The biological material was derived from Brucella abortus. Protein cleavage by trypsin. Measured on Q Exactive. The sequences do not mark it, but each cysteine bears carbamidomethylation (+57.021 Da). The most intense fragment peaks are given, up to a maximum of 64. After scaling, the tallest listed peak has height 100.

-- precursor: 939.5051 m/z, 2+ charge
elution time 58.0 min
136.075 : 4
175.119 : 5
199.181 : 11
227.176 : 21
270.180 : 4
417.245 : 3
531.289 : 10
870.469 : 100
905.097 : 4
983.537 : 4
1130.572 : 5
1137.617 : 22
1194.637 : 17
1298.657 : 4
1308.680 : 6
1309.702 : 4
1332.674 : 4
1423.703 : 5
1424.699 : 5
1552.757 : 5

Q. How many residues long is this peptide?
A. 17 residues long.

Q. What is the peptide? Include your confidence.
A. ILVEDNGPGIPIENIER
Chance of being right: 99%

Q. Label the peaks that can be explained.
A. 870.469 -> y7, 1137.617 -> y10, 227.176 -> b2, 1194.637 -> y11, 199.181 -> a2, 531.289 -> y4, 1308.680 -> y12, 1552.757 -> y14, 1424.699 -> y13 isotope, 175.119 -> y1, 1423.703 -> y13, 983.537 -> y8, 417.245 -> y3

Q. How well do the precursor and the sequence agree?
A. theoretical_mz=939.5020; error=+3.3 ppm.

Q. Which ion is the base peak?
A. The peak at m/z 870.469 is assigned to y7, which represents the last 7 residues (PIENIER), charge 1+.

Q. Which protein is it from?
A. histidine kinase (bvrS, Q57AG8), residues 521 to 537.